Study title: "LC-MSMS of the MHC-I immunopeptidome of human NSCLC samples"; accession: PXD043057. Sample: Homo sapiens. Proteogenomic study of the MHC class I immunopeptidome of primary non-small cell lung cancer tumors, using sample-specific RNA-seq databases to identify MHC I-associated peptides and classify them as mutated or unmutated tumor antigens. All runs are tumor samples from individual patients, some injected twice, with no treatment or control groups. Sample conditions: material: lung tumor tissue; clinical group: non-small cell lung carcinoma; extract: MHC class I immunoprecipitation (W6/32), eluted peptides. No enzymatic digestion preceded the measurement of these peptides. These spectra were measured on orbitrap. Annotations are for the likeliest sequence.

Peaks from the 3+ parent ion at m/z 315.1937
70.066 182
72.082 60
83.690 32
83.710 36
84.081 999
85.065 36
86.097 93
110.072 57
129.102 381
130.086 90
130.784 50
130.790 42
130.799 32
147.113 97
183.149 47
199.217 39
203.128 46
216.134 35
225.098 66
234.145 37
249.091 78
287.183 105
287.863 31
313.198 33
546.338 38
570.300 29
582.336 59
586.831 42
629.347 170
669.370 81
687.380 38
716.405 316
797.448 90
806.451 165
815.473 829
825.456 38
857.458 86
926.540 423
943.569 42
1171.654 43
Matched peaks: y1 147.113 | y2 234.145 | y7 716.405 | y8 815.473 | y1-H2O 129.102 | y1-NH3 130.086 | y2-H2O 216.134 | p 943.569 | int VGR 313.198 | immonium P 70.066 | immonium V 72.082 | immonium K-NH3 84.081
Best candidate: KVGRPTASK, probability 0.75 or KKEPRASK, probability 0.20
More than one sequence is compatible with the scan.
Observed mass: 942.559 Da